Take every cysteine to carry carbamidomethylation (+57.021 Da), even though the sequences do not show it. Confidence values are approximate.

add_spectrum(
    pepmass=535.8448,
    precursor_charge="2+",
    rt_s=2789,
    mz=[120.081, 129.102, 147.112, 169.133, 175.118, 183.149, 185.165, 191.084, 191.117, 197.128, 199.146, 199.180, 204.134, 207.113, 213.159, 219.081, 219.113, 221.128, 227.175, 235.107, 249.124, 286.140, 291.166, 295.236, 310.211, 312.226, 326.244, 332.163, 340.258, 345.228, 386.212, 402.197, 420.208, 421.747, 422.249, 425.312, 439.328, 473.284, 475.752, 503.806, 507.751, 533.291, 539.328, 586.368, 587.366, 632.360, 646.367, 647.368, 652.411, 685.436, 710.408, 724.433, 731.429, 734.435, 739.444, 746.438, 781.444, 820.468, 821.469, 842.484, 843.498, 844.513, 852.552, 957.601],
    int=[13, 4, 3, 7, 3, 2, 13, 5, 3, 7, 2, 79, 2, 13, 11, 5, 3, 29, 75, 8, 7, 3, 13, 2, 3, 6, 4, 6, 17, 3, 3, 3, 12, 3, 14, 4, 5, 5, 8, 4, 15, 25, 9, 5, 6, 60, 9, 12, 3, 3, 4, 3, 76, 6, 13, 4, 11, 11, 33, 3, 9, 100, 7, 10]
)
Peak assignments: 147.11 -> y1 +K | 204.13 -> y2 +G | 291.17 -> y3 +S | 420.21 -> y4 +E | 533.29 -> y5 +L | 632.36 -> y6 +V | 731.43 -> y7 +V | 844.51 -> y8 +I | 957.60 -> y9 +L | 227.18 -> b2 +LL | 340.26 -> b3 +I | 439.33 -> b4 +V | 129.10 -> y1-18 | 402.20 -> y4-18 | 199.18 -> a2 | 185.17 -> IV-28 internal | 199.15 -> VV internal | 213.16 -> IV internal | 312.23 -> IVV internal | 326.24 -> LIV internal | 425.31 -> LIVV internal
Proposed sequence: LLIVVLESGK [near certain, 99%]
Mods: none
Elemental formula: C50H91N11O14
Calculated mass: 1069.6747 Da
Mass error: +0.3 ppm
Backbone bonds with an ion: 9 of 9
Residues the ladder does not order: none

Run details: Experimental condition: run type: standard; material: synthetic tryptic peptide pool. Mass spectrometer: Orbitrap Fusion ETD. Fragmentation method: HCD. The sample consists of synthetic peptides.